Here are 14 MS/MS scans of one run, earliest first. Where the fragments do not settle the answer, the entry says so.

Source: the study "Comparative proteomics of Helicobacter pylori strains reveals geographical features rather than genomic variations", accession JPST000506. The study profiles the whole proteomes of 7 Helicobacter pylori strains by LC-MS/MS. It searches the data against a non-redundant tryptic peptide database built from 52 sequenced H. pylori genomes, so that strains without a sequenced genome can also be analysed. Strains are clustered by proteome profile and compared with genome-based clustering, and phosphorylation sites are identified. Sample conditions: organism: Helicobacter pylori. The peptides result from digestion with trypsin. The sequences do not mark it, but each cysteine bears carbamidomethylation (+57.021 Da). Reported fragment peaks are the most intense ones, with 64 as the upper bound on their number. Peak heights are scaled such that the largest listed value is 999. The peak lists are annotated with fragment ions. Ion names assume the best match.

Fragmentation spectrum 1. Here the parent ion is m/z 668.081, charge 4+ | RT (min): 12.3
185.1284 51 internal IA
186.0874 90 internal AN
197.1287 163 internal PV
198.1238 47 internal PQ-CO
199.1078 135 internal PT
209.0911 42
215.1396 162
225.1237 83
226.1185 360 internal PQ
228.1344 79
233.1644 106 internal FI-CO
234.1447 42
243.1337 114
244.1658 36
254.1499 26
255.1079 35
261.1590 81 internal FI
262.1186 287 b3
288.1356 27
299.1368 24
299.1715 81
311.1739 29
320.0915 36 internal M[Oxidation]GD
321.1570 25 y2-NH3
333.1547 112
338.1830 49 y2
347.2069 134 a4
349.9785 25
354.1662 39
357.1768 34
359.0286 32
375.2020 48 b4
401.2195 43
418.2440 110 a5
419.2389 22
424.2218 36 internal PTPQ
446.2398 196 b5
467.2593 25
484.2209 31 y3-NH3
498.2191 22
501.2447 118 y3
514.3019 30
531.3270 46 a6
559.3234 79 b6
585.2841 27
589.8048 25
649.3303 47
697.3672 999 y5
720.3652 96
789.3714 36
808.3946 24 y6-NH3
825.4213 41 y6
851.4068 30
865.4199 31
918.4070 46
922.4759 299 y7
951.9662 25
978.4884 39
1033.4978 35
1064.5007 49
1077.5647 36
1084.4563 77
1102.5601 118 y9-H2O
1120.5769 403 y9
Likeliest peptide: GGFIALSQM[Oxidation]GDANASIPTPQPVYYR (90%)
Explained intensity: 70%
Neutral mass: 2668.295 Da

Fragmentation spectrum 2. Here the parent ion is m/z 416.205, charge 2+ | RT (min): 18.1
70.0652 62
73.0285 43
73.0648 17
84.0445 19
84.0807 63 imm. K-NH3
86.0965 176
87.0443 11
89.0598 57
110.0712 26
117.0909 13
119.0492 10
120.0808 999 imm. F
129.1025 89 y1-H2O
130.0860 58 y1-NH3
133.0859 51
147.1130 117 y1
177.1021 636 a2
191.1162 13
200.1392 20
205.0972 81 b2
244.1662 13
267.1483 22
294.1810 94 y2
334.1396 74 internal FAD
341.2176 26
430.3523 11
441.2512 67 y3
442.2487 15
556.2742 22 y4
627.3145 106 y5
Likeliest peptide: GFADFFK (99%)
Explained intensity: 80%
Neutral mass: 830.395 Da

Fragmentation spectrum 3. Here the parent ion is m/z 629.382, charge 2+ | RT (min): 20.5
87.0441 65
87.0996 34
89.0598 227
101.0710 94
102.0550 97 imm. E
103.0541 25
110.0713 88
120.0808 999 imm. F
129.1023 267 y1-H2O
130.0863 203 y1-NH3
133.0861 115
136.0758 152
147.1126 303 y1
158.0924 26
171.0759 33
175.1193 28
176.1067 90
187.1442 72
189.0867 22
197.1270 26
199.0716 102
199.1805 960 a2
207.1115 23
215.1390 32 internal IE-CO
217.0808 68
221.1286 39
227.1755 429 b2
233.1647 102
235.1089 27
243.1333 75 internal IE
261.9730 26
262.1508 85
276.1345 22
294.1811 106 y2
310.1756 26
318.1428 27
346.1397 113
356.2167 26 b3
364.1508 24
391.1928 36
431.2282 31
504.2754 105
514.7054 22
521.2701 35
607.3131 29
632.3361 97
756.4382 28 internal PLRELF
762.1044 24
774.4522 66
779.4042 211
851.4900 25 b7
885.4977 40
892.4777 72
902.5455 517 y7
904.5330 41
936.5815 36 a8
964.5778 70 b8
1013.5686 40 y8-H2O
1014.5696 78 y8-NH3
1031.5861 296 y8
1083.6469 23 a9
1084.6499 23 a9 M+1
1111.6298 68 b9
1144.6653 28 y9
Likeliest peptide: LIEPLRELFK (99%)
Explained intensity: 65%
Neutral mass: 1256.749 Da

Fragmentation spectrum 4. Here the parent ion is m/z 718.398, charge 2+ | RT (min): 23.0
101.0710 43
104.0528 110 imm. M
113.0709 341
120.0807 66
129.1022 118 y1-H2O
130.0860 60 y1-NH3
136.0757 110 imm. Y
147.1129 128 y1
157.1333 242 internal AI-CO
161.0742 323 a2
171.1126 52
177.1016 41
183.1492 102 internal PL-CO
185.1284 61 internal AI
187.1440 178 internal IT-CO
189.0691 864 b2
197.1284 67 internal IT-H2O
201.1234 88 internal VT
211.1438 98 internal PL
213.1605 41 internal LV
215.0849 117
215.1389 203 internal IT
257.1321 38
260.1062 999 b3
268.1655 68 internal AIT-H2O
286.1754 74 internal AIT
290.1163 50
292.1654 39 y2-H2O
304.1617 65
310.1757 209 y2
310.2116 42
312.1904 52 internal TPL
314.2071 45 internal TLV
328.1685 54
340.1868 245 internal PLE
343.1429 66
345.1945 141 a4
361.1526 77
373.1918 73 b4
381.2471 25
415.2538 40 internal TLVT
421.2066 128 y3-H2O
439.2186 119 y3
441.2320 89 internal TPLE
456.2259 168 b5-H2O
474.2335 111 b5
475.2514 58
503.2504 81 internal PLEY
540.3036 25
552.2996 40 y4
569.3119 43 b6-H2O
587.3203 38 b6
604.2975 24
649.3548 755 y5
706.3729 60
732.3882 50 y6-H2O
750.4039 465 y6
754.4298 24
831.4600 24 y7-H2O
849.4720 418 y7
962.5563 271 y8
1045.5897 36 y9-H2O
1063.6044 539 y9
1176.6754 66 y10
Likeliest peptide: GMAITLVTPLEYK (99%)
Explained intensity: 87%
Neutral mass: 1434.781 Da

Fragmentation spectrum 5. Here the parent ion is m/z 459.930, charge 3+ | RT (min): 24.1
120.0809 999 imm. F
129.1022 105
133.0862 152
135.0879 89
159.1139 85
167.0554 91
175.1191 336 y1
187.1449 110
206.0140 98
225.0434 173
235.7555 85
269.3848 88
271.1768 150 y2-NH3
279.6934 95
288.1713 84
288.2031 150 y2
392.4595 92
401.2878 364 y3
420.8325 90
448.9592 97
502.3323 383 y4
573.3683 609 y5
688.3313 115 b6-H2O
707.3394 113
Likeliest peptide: KDDIFSVATILR (45%); or KDDIFSVATLLR (45%)
The I/L forms fit the peaks equally well.
Neutral mass: 1376.768 Da

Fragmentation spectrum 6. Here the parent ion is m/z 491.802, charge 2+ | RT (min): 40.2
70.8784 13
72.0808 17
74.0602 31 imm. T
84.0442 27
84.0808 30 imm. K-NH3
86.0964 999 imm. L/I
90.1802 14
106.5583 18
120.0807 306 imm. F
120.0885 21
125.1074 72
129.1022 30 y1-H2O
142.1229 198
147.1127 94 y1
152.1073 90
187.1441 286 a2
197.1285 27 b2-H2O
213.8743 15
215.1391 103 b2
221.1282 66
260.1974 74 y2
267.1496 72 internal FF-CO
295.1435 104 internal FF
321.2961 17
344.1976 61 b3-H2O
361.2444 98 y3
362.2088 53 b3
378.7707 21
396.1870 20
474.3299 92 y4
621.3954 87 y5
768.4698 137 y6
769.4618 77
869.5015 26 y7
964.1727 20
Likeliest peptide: LTFFITIK (99%)
Explained intensity: 79%
Neutral mass: 981.589 Da

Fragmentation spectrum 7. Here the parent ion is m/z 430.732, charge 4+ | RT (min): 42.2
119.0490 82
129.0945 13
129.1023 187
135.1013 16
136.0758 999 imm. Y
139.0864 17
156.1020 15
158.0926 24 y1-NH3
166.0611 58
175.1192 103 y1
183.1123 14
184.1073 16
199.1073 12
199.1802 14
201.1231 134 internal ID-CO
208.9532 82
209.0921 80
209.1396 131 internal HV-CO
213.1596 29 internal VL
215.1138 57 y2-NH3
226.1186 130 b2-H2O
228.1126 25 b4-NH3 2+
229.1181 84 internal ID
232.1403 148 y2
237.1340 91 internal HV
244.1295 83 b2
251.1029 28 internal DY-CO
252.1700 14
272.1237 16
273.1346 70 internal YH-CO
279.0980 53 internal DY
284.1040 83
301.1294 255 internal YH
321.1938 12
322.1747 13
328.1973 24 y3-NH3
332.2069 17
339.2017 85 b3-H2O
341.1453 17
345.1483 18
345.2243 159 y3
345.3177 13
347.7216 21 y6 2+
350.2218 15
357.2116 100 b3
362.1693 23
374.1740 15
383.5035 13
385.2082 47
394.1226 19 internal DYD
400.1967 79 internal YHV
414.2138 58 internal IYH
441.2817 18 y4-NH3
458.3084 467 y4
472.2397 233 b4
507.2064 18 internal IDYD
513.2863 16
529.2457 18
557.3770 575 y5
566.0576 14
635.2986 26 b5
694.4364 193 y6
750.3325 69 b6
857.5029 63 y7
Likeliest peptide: DKIDYDIYHVLIGR (99%)
Explained intensity: 83%
Neutral mass: 1718.899 Da

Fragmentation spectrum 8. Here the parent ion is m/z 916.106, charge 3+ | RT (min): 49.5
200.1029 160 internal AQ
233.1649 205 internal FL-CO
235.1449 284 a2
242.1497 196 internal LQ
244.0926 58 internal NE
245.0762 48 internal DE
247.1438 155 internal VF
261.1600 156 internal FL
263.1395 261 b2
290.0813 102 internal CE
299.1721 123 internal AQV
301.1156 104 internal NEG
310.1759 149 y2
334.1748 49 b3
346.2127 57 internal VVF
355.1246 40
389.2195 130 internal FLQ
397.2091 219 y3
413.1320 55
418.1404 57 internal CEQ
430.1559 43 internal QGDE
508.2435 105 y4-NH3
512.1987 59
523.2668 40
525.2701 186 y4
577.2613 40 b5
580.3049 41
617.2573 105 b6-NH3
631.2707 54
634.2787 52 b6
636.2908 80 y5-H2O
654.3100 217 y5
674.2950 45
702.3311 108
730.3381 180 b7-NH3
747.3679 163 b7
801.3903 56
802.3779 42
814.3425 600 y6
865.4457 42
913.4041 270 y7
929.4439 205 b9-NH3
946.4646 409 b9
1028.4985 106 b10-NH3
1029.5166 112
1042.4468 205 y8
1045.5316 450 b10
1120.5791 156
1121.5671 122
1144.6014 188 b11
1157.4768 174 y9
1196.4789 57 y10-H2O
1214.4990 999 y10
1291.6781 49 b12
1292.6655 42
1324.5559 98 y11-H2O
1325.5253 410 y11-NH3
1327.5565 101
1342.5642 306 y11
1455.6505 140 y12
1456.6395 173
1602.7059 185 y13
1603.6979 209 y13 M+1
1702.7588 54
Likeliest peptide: VYANEGIAQVVFLQGDEVCEQSYK (99%)
Explained intensity: 87%
Neutral mass: 2745.296 Da

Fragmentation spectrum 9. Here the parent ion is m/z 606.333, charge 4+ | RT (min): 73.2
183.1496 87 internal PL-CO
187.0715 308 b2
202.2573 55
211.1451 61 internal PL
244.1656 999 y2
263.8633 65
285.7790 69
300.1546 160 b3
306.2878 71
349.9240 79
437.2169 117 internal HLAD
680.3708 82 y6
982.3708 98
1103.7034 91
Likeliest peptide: DALAPLLESHNNAIGLLHLADPK (60%); or other (40%)
Neutral mass: 2421.303 Da

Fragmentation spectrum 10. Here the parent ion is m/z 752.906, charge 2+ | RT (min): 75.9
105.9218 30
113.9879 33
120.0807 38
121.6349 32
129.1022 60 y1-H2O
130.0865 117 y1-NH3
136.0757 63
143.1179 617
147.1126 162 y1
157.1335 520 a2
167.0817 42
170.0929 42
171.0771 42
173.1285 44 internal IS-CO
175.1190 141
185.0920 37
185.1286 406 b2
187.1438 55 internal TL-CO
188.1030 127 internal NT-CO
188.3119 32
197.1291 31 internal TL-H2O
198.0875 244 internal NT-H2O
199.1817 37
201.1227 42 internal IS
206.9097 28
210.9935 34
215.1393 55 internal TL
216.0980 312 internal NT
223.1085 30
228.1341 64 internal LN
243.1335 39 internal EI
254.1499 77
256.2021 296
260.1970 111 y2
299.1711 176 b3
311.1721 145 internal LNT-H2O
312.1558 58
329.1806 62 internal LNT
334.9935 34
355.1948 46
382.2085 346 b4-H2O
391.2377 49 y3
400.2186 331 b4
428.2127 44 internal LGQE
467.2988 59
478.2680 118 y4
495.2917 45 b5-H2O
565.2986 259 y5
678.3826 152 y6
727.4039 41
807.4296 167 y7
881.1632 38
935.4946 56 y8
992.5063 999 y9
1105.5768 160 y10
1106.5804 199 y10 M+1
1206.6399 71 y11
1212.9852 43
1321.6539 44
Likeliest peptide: ALNTLGQEISSMLK (99%)
Explained intensity: 74%
Neutral mass: 1503.797 Da

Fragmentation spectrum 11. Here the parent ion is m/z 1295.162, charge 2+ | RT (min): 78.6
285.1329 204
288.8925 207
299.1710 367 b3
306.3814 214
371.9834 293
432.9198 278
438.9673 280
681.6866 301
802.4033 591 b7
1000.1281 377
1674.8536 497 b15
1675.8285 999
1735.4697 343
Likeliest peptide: LNAIFNEIPADYAIELPSTNAANK (60%); or other (40%)
Neutral mass: 2588.309 Da

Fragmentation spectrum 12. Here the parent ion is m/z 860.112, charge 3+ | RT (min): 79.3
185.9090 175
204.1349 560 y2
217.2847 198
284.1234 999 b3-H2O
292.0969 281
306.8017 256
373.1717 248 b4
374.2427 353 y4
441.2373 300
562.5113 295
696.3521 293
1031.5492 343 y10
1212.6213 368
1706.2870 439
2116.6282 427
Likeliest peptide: DSVALDHFLIEHGINSVDIEGIGK (60%); or other (40%)
Neutral mass: 2577.314 Da

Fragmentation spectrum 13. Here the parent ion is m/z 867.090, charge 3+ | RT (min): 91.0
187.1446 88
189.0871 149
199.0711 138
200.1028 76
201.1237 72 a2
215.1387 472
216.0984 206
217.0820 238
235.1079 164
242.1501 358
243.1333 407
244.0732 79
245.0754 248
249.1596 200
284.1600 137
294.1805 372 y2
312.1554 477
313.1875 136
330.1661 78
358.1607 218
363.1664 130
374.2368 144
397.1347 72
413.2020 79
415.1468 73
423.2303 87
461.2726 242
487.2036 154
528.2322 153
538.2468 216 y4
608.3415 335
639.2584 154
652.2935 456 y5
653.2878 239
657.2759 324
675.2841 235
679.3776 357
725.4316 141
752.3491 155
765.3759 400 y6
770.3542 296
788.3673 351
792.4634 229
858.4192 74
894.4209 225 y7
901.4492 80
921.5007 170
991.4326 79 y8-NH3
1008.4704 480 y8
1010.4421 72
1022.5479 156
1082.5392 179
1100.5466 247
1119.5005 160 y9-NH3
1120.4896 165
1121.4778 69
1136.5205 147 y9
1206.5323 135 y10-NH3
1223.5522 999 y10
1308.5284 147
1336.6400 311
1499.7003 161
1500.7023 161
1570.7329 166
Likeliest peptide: VEDESTILQVYVSQNELNDEFK (90%)
Explained intensity: 27%
Neutral mass: 2598.248 Da

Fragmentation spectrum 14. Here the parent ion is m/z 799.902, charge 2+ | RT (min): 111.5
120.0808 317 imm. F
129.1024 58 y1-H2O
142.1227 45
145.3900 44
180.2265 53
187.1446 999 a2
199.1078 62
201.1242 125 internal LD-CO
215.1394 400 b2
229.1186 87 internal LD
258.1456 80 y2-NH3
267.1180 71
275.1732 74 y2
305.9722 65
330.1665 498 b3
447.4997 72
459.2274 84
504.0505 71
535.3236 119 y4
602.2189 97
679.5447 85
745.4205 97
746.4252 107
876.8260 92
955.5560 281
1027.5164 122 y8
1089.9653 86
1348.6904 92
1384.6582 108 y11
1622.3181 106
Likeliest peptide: TLDLETFEDFIQK (90%)
Explained intensity: 65%
Neutral mass: 1597.789 Da